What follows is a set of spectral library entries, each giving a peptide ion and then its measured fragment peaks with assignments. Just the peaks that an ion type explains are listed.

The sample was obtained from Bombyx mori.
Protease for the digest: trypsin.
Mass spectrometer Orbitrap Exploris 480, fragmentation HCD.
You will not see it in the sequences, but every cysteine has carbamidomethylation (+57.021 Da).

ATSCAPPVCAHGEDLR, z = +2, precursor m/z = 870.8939
155.082, 2 = b2-H2O+
173.093, 6 = b2+
175.119, 9 = y1+
232.076, 3 = int CA
242.114, 6 = b3-H2O+
248.070, 5 = int SC
288.204, 40 = y2+
294.182, 4 = int PPV
319.107, 5 = int SCA
392.158, 2 = a4+
402.145, 5 = b4-H2O+
403.230, 3 = y3+
420.156, 5 = b4+
454.215, 2 = int PPVC
463.198, 3 = a5+
473.181, 5 = b5-H2O+
491.193, 4 = b5+
525.252, 3 = int PPVCA
577.276, 9 = y10++
589.297, 8 = y5+
616.798, 2 = y11-H2O++
617.291, 2 = y11-NH3++
625.802, 91 = y11++
661.321, 4 = y12++
662.311, 2 = int PPVCAH
726.354, 9 = y6+
784.853, 3 = y14++
797.393, 8 = y7+
957.422, 14 = y8+
1056.493, 4 = y9+
1152.498, 2 = b11+
1153.544, 31 = y10+
1232.590, 3 = y11-H2O+
1233.577, 5 = y11-NH3+
1250.597, 100 = y11+
1321.635, 12 = y12+
1453.583, 4 = b14+
1481.665, 2 = y13+
1568.694, 2 = y14+
Est. probability: 0.99

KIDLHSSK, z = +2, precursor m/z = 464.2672
101.108, 10 = a1+
110.071, 28 = imm H
129.103, 100 = y1-H2O+
130.087, 12 = y1-NH3+
147.113, 21 = y1+
214.193, 3 = a2+
216.135, 4 = y2-H2O+
224.177, 3 = b2-H2O+
225.099, 6 = int HS
225.161, 3 = b2-NH3+
234.146, 12 = y2+
242.188, 3 = b2+
251.151, 5 = int LH
304.185, 2 = b5++
321.178, 16 = y3+
338.186, 3 = int LHS
340.189, 3 = b3-NH3+
357.218, 3 = b3+
366.178, 12 = int DLH
400.225, 3 = y7++
440.225, 5 = y4-H2O+
455.263, 7 = parent-H2O++
455.757, 20 = parent-NH3++
458.236, 14 = y4+
479.265, 6 = int IDLH
553.312, 4 = y5-H2O+
571.322, 15 = y5+
607.358, 6 = b5+
668.339, 8 = y6-H2O+
686.349, 51 = y6+
763.422, 4 = b7-H2O+
781.424, 8 = b7+
799.433, 43 = y7+
Est. probability: 0.99

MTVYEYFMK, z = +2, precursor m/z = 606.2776
129.103, 59 = y1-H2O+
130.087, 27 = y1-NH3+
136.076, 100 = imm Y
147.113, 57 = y1+
205.101, 60 = a2+
215.085, 61 = b2-H2O+
233.096, 34 = b2+
278.154, 35 = y2+
314.154, 18 = b3-H2O+
392.182, 16 = int VYE
425.223, 31 = y3+
440.182, 10 = int EYF
456.178, 29 = int YEY
588.285, 38 = y4+
603.245, 9 = int YEYF
717.326, 23 = y5+
880.393, 54 = y6+
979.464, 29 = y7+
1080.512, 17 = y8+
Est. probability: 0.99

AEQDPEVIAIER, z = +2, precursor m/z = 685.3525
173.092, 23 = a2+
175.119, 20 = y1+
199.108, 4 = int PE-CO
201.087, 19 = b2+
227.102, 10 = int PE
244.094, 22 = int QD
304.162, 5 = y2+
326.172, 8 = int PEV
329.147, 5 = b3+
417.247, 4 = y3+
463.769, 9 = y8++
471.258, 37 = y4-NH3+
488.285, 14 = y4+
576.310, 6 = y10-H2O++
601.370, 19 = y5+
700.438, 15 = y6+
829.479, 8 = y7+
926.532, 100 = y8+
1041.562, 23 = y9+
1152.589, 5 = y10-NH3+
1169.623, 8 = y10+
Est. probability: 0.99